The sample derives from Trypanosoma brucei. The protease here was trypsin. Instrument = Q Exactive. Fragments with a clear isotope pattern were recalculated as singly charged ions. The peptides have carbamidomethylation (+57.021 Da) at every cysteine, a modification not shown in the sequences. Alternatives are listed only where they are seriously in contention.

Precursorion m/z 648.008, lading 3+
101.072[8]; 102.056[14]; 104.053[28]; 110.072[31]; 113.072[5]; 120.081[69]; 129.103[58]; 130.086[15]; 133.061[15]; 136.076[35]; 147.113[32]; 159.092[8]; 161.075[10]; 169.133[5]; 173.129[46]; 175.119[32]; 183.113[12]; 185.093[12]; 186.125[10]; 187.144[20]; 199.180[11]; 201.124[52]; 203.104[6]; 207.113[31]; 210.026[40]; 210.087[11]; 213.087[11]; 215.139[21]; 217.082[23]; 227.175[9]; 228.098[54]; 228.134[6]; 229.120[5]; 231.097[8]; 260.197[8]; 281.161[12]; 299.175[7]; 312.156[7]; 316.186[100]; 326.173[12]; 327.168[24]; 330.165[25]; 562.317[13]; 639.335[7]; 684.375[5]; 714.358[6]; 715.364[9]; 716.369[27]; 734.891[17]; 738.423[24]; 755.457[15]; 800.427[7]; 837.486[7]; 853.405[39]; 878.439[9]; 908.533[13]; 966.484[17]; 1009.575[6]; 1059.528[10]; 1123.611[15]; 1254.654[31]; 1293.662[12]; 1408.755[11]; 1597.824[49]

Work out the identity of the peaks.
129.103 = y1-H2O | 228.098 = b3-H2O | 1597.824 = y14 | 147.113 = y1 | 1254.654 = y11 | 110.072 = Imm-H | 104.053 = Imm-M | 330.165 = int TVE | 327.168 = b4-H2O | 738.423 = y6 | 734.891 = y13²⁺ | 130.086 = y1-NH3 | 1123.611 = y10 | 102.056 = Imm-E | 562.317 = y10²⁺ | 908.533 = y8 | 260.197 = y2 | 101.072 = Imm-Q | 837.486 = y7 | 312.156 = int TVE-H2O | 1009.575 = y9 | 684.375 = y12²⁺

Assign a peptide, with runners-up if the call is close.
GSTVETLMNTAVHQNVLK
Certainty: 99%

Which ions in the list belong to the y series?
y1, y2, y6, y7, y8, y9, y10, y11, y12, y13 and y14.

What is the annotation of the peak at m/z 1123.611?
Identity of m/z 1123.611: y10 - the last 10 residues (NTAVHQNVLK), charge 1+.